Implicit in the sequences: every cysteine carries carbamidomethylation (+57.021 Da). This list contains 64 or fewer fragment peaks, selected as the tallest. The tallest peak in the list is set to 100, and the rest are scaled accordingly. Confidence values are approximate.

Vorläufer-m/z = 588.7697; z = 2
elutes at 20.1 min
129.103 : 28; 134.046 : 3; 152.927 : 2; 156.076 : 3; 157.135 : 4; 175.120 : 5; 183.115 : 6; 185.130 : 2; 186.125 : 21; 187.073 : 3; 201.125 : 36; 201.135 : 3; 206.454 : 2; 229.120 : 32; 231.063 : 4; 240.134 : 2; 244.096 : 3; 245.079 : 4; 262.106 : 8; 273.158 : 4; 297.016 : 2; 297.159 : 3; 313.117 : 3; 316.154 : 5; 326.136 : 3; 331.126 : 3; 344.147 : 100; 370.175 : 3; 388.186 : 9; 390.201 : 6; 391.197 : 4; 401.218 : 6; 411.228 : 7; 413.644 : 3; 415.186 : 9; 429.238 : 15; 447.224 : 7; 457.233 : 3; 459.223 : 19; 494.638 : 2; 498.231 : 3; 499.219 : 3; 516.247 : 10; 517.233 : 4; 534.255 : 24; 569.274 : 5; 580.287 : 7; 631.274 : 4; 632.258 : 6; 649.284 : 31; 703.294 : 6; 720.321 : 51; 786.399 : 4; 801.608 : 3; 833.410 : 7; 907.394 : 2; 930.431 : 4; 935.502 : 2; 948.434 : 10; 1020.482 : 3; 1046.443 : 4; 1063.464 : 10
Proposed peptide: IDDIAN[Deamidated]SGKQD, probability 0.99
Precursor error: -4.9 ppm; Explained intensity: 78%; Backbone bonds with an ion: 10 of 10; Protein: Receptor expression-enhancing protein (LOC113496064, A0A7E5VRP5); Observed mass: 1175.525 Da; Residues the ladder does not order: none
Peak annotations:
134.05: y1
157.14: int IA-28
185.13: int IA
186.13: int GK
187.07: int AN[Deamidated]
201.13: a2
229.12: b2
231.06: int DD
244.10: y2-18
245.08: y2-17
262.11: y2
273.16: int SGK
316.15: a3
326.14: b3-18
331.13: int AN[Deamidated]SG
344.15: b3
388.19: int N[Deamidated]SGK
390.20: y3
401.22: int SGKQ
415.19: int DDIA
429.24: a4
447.22: y4
457.23: b4
516.25: y5-18
517.23: y5-17
534.26: y5
631.27: y6-18
632.26: y6-17
649.28: y6
703.29: y7-17
720.32: y7
833.41: y8
930.43: y9-18
948.43: y9
1046.44: y10-17
1063.46: y10

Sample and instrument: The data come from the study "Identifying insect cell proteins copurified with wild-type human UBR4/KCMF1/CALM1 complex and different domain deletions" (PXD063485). Sample organism: Trichoplusia ni. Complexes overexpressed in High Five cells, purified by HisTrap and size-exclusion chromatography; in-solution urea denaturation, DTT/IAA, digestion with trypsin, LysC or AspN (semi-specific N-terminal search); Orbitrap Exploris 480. Conditions of this sample: strain: High Five cells; material: purified recombinant human UBR4/KCMF1/CALM1 complex with copurified insect proteins; extract: HisTrap affinity and size-exclusion purification. Peptides were generated by digestion with trypsin. Instrument = Orbitrap Exploris 480; fragmentation = HCD.